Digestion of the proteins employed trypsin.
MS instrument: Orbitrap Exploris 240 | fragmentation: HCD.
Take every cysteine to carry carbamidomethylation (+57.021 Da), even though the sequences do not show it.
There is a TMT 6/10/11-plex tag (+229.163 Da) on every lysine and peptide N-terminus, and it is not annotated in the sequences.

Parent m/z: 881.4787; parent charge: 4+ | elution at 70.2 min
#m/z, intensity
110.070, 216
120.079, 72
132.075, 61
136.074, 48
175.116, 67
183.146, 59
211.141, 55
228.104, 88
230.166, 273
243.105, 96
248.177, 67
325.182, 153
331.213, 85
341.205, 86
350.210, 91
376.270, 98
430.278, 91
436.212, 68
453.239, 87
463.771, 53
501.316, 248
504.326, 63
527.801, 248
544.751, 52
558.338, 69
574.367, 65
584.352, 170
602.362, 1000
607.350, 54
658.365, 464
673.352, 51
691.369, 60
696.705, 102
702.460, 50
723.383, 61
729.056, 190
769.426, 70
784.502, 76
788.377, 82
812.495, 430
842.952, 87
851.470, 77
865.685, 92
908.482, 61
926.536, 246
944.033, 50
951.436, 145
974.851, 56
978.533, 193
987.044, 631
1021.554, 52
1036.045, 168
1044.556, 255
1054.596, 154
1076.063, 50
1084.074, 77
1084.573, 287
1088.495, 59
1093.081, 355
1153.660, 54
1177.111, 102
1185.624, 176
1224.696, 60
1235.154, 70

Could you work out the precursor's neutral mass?
With 1.00728 as the proton mass, (m/z − 1.00728) × 4 = 3521.886 Da.

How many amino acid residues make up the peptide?
A total of 29 residues.

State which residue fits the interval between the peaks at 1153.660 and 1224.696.
The gap equals 71.036 and corresponds to alanine (A), which has a residue mass of 71.037.

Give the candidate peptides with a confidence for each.
TVATPLNQVANPN[Deamidated]SAIFGGARPREEVVQK
How sure: confident
Other candidates: nothing close

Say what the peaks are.
120.079 [imm(F)], 183.146 [internal PL-CO], 211.141 [internal PL], 230.166 [cleaved tag], 243.105 [internal NQ], 325.182 [internal PLN], 331.213 [b1], 376.270 [y1], 430.278 [b2], 453.239 [internal PLNQ], 501.316 [b3], 504.326 [y2], 574.367 [a4], 584.352 [b4-H2O], 602.362 [b4], 607.350 [y8²⁺], 658.365 [y16³⁺], 696.705 [y17³⁺], 702.460 [y4], 729.056 [y18³⁺], 769.426 [y12-NH3²⁺], 784.502 [a6], 812.495 [b6], 842.952 [y13-NH3²⁺], 851.470 [y13²⁺], 926.536 [b7], 978.533 [y16-NH3²⁺], 987.044 [y16²⁺], 1036.045 [y17-NH3²⁺], 1044.556 [y17²⁺], 1054.596 [b8], 1084.074 [y18-H2O²⁺], 1084.573 [y18-NH3²⁺], 1093.081 [y18²⁺], 1153.660 [b9], 1177.111 [y20-NH3²⁺], 1185.624 [y20²⁺], 1224.696 [b10], 1235.154 [y21²⁺]